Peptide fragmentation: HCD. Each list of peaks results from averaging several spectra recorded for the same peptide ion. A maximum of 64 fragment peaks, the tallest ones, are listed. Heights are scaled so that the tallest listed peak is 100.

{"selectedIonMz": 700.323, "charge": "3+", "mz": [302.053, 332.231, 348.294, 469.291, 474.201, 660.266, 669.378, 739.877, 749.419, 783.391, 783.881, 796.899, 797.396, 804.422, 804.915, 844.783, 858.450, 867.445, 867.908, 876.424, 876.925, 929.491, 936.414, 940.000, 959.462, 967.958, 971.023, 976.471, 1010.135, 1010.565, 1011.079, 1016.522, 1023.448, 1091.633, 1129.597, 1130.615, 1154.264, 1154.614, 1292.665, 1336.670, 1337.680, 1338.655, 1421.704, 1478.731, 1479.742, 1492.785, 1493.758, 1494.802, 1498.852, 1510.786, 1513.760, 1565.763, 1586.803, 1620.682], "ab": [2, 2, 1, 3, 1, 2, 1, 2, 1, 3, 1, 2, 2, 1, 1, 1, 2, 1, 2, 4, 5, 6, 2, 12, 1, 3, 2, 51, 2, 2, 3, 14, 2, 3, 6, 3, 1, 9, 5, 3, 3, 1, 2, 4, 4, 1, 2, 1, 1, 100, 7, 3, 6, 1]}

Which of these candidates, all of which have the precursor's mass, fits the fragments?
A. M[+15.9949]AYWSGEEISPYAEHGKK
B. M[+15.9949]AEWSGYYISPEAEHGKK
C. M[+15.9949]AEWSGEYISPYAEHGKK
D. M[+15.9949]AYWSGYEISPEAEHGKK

Result: C, M[+15.9949]AEWSGEYISPYAEHGKK.

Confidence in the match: 0.99
Peak annotations:
332.231 y(3)
469.291 y(4)
669.378 y(6)
929.491 y(8)
1016.522 y(9)
1129.597 y(10)
1292.665 y(11)
1421.704 y(12)
1478.731 y(13)
739.877 y(13)(2+)
1565.763 y(14)
783.391 y(14)(2+)
876.424 y(15)(2+)
976.471 y(17)(2+)
867.908 y(15)-NH3(2+)
474.201 internal-AEWS
783.881 y(14)(2+)+i
876.925 y(15)(2+)+i
1130.615 y(10)+i
1479.742 y(13)+i